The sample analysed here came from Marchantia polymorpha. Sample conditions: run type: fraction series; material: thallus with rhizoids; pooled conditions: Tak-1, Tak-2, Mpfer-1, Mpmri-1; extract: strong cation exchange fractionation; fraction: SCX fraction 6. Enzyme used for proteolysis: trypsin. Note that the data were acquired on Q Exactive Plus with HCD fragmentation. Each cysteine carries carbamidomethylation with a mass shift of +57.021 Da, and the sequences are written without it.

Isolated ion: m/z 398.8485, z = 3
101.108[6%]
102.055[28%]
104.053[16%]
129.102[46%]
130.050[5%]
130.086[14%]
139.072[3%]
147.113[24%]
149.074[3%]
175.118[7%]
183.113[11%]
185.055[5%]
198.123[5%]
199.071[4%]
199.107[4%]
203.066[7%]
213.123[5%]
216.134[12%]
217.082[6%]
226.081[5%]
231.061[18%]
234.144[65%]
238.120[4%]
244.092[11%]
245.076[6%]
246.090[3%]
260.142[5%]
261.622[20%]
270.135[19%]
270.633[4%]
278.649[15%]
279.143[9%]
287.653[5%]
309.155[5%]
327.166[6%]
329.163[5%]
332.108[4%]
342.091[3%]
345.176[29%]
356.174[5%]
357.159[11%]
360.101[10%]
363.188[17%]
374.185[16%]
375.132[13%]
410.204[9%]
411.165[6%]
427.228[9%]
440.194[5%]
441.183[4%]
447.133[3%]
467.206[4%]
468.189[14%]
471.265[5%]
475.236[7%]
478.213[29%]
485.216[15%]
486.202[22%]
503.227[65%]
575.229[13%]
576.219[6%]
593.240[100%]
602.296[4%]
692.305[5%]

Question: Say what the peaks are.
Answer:
147.11 → y1
234.14 → y2
363.19 → y3
478.21 → y4
593.24 → y5
692.31 → y6
260.14 → b2
374.19 → b3
503.23 → b4
602.30 → b5
129.10 → y1-H2O
130.09 → y1-NH3
216.13 → y2-H2O
345.18 → y3-H2O
575.23 → y5-H2O
576.22 → y5-NH3
356.17 → b3-H2O
357.16 → b3-NH3
485.22 → b4-H2O
486.20 → b4-NH3
101.11 → a1
475.24 → a4
199.07 → internal ES-H2O
203.07 → internal DD-CO
217.08 → internal ES
226.08 → internal NE-H2O
231.06 → internal DD
244.09 → internal NE
245.08 → internal DE
246.09 → internal MN
332.11 → internal DES
342.09 → internal DDE-H2O
360.10 → internal DDE
375.13 → internal MNE
447.13 → internal DDES
102.06 → immonium E
104.05 → immonium M

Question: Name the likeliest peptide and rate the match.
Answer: KMNEVDDESK - almost certain

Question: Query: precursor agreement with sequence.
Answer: The deviation from the calculated m/z of 398.8484 is +0.2 ppm.

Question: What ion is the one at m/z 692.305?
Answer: m/z 692.305 corresponds to y6, i.e. the last 6 residues (VDDESK), charge 1+.